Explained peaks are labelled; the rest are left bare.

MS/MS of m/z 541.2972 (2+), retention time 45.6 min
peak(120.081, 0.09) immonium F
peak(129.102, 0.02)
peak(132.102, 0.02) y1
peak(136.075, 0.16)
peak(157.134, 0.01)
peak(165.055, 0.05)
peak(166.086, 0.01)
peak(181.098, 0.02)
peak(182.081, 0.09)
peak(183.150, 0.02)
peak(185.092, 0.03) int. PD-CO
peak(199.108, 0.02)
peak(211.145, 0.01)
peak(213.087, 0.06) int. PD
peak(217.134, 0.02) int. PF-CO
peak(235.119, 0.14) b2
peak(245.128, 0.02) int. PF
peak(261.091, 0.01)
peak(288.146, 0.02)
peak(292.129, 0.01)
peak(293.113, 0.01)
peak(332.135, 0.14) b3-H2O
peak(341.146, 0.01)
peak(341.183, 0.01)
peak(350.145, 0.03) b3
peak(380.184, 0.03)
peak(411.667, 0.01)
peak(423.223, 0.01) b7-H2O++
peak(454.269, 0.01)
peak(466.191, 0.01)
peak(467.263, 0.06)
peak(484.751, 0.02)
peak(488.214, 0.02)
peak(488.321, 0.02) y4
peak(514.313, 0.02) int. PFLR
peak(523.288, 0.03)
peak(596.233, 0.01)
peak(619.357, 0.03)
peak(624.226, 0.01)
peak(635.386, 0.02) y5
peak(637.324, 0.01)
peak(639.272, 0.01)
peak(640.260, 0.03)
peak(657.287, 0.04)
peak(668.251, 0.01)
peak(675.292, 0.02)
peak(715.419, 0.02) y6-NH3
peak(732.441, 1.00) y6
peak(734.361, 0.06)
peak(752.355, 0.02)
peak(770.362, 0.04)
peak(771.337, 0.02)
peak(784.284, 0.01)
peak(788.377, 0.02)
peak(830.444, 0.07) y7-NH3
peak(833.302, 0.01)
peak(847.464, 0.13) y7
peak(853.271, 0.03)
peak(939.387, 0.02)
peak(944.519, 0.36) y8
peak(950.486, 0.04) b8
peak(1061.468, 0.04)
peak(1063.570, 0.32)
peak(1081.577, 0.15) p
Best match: HPDPFLRSL - almost certain, 99%
PTMs: none
Monoisotopic mass: 1080.5716 Da
Error: +7.6 ppm
Matched intensity: 62%
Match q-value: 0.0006
Source protein: DmX-like protein 2 (DMXL2, Q8TDJ6)
Protein positions: 1792-1800
Taxon: Homo sapiens
Observed mass: 1080.580 Da
Order not shown by the fragments: L6-S8

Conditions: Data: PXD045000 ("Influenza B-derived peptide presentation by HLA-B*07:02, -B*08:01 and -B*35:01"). The material is from Homo sapiens. Conditions of this sample: strain: C1R.B*35:01; material: B-lymphoblastoid cells; genotype: transfected with HLA-B*35:01; treatment: uninfected; extract: HLA class I peptides immunopurified with W6/32 antibody; fraction: pool 3. Protease digestion: not performed. Instrument = Q Exactive.